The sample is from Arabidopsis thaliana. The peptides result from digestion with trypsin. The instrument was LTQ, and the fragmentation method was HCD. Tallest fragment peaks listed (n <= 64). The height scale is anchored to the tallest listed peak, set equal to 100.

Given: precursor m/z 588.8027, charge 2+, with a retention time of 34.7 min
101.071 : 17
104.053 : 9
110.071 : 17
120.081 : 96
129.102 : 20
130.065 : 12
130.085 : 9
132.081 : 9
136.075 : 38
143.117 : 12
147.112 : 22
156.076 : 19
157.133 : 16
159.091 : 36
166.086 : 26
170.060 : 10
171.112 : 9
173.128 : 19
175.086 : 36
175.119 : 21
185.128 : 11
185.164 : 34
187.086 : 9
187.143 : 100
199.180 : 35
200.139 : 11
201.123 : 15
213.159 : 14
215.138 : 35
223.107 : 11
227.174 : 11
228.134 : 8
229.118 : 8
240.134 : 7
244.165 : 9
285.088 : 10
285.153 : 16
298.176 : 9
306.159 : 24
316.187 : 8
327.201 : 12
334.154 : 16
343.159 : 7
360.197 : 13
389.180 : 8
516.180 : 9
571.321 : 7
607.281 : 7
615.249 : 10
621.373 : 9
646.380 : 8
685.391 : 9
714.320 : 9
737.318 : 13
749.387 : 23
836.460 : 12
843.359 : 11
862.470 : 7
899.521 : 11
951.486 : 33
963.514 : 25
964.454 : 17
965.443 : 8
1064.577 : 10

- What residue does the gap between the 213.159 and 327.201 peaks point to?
  Gap: 114.042 | Match: asparagine (N) | Residue mass: 114.043

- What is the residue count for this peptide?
  It contains 10 residues.

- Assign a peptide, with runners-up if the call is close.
  LVNLFDDGQR
Confidence in the match: 0.98
Not ruled out: -

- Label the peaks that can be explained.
  175.119 → y1
360.197 → y3
737.318 → y6
213.159 → b2
327.201 → b3
185.164 → a2
101.071 → imm(Q)
120.081 → imm(F)

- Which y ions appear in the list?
  y1, y3 and y6.

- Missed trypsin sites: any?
  No missed sites.

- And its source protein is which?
  (thale cress) hypothetical protein (At1g15060, A0A384L9K6), residues 288 to 297; the same sequence is also encoded elsewhere (other genes: 2).

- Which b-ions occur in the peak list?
  b2 and b3.